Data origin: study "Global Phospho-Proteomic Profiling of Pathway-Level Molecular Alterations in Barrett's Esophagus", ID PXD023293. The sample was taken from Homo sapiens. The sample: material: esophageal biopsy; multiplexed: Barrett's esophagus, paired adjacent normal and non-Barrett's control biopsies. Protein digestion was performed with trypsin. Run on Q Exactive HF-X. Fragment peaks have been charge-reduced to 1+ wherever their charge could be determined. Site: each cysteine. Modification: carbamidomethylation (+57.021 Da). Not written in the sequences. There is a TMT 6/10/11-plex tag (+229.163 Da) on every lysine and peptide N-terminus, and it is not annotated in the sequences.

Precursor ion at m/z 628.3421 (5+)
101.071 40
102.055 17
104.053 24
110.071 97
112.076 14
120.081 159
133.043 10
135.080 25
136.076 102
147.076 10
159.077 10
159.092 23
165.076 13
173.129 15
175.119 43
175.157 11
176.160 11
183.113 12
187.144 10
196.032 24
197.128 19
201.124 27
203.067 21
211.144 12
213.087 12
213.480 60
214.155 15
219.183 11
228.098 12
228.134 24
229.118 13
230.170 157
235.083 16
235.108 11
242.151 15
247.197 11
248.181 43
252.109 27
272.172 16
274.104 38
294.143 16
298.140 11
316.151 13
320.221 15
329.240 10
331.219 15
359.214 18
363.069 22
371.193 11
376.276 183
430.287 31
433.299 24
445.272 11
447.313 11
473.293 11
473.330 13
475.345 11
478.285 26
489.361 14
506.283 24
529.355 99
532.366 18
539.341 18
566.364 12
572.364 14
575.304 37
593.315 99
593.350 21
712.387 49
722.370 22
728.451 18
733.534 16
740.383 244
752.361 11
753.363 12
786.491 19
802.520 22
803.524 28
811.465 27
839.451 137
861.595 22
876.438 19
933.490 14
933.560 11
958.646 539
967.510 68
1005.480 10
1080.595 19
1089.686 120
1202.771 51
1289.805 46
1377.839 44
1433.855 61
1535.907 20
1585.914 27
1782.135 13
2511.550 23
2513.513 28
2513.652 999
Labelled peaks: 376.276 -> y1 +K, 733.534 -> y2 +K, 861.595 -> y3 +Q, 958.646 -> y4 +P, 320.221 -> y4+++, 1089.686 -> y5 +M, 1202.771 -> y6 +L, 1289.805 -> y7 +S, 1433.855 -> y9 +GS, 811.465 -> y11++ +ST, 359.214 -> b1 +E, 506.283 -> b2 +F, 593.315 -> b3 +S, 740.383 -> b4 +F, 839.451 -> b5 +V, 967.510 -> b6 +Q, 1080.595 -> b7 +L, 575.304 -> b3-H2O, 722.370 -> b4-H2O, 331.219 -> a1, 478.285 -> a2, 712.387 -> a4, 159.077 -> internal TG, 173.129 -> internal LS-CO, 183.113 -> internal LS-H2O, 201.124 -> internal LS, 203.067 -> internal SD, 214.155 -> internal QL-CO, 228.134 -> internal VQ, 235.108 -> internal FS, 242.151 -> internal QL, 274.104 -> internal SDA, 298.140 -> internal LSD-H2O, 316.151 -> internal LSD, 101.071 -> imm Q, 102.055 -> imm E, 104.053 -> imm M, 120.081 -> imm F, 136.076 -> imm Y, 230.170 -> cleaved tag
Putative peptide: EFSFVQLSDAYSTGSSLMPQKK
Estimated confidence: 99%
Modified residues: only the fixed ones
Chemical formula: C133[13C]12H228N29[15N]3O42S
Precursor mass error: +0.6 ppm
Explained intensity: 53%
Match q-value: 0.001
Precursor neutral mass: 3136.674 Da